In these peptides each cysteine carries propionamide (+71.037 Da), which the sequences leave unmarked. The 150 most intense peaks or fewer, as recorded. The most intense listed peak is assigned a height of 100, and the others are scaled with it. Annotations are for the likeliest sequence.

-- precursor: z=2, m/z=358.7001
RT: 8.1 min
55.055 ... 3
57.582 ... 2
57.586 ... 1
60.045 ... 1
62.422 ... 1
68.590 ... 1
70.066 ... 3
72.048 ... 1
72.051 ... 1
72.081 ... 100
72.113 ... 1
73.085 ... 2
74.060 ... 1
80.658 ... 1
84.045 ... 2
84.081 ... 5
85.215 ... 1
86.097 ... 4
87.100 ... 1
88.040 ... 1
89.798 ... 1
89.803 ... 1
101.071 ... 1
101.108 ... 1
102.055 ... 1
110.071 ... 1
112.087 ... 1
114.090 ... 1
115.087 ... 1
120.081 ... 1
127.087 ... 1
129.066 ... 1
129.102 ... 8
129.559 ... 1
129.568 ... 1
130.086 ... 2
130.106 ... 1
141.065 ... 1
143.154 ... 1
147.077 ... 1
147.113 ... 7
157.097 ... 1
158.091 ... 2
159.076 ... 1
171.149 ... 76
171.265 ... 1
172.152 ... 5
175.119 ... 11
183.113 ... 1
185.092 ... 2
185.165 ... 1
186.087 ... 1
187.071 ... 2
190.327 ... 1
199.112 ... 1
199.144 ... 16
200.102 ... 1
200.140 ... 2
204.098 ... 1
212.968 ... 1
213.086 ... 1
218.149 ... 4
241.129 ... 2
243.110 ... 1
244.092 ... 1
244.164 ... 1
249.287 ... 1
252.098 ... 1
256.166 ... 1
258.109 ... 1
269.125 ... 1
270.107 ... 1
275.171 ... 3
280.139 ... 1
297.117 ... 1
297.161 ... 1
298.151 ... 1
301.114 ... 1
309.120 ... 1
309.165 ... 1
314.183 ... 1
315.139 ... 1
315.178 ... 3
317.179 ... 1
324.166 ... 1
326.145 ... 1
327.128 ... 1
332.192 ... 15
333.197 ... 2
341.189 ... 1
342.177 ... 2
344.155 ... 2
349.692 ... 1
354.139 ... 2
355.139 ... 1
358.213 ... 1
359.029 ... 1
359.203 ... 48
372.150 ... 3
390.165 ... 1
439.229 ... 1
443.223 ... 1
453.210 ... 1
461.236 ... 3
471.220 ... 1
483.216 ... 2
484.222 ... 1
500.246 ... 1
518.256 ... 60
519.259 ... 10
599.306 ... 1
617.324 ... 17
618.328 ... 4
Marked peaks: imm(V) (72.081), imm(V) isotope (73.085), imm(E-H2O) (84.045), imm(K-NH3) (84.081), int GA-CO (101.071), imm(K) (101.108), imm(E) (102.055), int GA (129.066), y(1)-H2O (129.102), y(1)-NH3 (130.086), y(1) (147.113), int VG (157.097), int GE-CO (159.076), a(2) (171.149), a(2) isotope (172.152), int GGA (186.087), int GE (187.071), b(2) (199.144), y(2)-H2O (200.140), y(2) (218.149), int GEG (244.092), b(3) (256.166), y(3) (275.171), int GEGG (301.114), y(7)²⁺ (309.165), y(4)-H2O (314.183), y(4) (332.192), y(4) isotope (333.197), prec-H2O²⁺ (349.692), y(5)-H2O (443.223), y(5) (461.236), y(6)-H2O (500.246), y(6) (518.256), y(6) isotope (519.259), y(7) (617.324), y(7) isotope (618.328)
Proposed peptides:
* VVGEGGAK, probability 99%
Modified residues: none
Molecular formula: C30H53N9O11
Calculated mass: 715.3865 Da
Mass error: -1.1 ppm
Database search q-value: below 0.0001
From protein: Phosphoenolpyruvate carboxykinase, cytosolic [GTP] (PCK1, Q2KIE8)
Organism: Bos taurus
Residues whose order the peaks leave open: none

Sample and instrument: Sample species: Bos taurus. The sample: strain: German Holstein; material: kidney cortex and medulla; medium: total mixed ration, 15% crude protein. The proteins were cleaved with trypsin. The data come from Q Exactive HF.